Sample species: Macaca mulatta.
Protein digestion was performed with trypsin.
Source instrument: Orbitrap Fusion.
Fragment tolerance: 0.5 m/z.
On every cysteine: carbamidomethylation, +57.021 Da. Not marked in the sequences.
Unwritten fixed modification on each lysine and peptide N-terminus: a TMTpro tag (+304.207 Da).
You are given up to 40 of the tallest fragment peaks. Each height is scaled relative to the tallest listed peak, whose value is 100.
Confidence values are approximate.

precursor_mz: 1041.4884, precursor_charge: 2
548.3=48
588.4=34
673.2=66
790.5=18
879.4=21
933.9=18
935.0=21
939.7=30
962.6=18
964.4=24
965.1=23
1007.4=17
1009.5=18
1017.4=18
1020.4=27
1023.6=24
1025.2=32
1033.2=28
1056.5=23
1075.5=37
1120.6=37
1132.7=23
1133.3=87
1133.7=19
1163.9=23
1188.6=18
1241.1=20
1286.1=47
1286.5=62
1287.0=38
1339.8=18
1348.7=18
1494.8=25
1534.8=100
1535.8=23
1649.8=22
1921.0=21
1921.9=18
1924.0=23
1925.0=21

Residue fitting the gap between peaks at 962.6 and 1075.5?
Spacing 112.9 -> leucine or isoleucine (L/I), residue mass 113.1.

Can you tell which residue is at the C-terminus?
R, arginine.

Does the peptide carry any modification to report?
Nope.

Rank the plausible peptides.
QDGEEVLQCMPVCGR
Match probability: 99%

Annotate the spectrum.
548.3 b2, 588.4 y5, 879.4 y7, 962.6 b6, 1007.4 y8, 1075.5 b7, 1120.6 y9, 1348.7 y11, 1494.8 b10, 1534.8 y13, 1535.8 y13+i, 1649.8 y14

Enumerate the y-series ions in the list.
y5, y7, y8, y9, y11, y13 and y14.

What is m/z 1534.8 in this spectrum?
m/z 1534.8 is labelled y13, which refers to the last 13 residues (GEEVLQCMPVCGR), charge 1+.

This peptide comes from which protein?
Complement C1r subcomponent-like protein (C1RL, H9EXP2), residues 220 to 234.